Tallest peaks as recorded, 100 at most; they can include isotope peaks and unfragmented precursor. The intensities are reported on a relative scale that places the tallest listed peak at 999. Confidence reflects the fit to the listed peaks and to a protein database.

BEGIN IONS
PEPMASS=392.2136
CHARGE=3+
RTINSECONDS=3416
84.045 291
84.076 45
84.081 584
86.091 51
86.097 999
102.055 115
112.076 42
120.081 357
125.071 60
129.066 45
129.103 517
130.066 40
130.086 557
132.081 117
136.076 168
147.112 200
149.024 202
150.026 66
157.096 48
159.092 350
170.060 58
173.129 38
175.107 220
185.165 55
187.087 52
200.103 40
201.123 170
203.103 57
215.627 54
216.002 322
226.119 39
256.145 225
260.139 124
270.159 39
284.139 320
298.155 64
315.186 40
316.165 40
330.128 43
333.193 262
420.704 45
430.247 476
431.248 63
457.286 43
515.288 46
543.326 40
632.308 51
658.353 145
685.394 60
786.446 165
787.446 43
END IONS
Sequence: TTWKDLPWK
Probability correct: 99%
Formula: C57H83N13O14 | Calculated monoisotopic mass: 1173.6182 Da | Mass error: +0.6 ppm | Intensity explained: 65% | Bonds covered: 7 of 8 | Source protein: Cysteine desulfurase (IGS65_006575, A0AAX1K0X7) | Neutral mass: 1173.619 Da | Stretches of unproven order: none
Peaks accounted for: 84.081 Imm-K-NH3, 86.097 Imm-L/I, 129.103 y1-H2O, 130.086 y1-NH3, 147.112 y1, 159.092 Imm-W, 175.107 a2, 203.103 b2, 215.627 y3²⁺, 256.145 internal PW-CO, 284.139 internal PW, 316.165 y2-NH3, 333.193 y2, 430.247 y3, 431.248 y3 iso1, 543.326 y4, 632.308 b5, 658.353 y5, 786.446 y6, 787.446 y6 iso1

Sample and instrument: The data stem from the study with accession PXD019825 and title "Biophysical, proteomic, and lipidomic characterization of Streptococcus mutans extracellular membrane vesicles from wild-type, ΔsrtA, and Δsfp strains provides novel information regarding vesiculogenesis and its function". organism=Streptococcus mutans serotype C. Digestion: trypsin. The mass spectrometer was Q Exactive HF.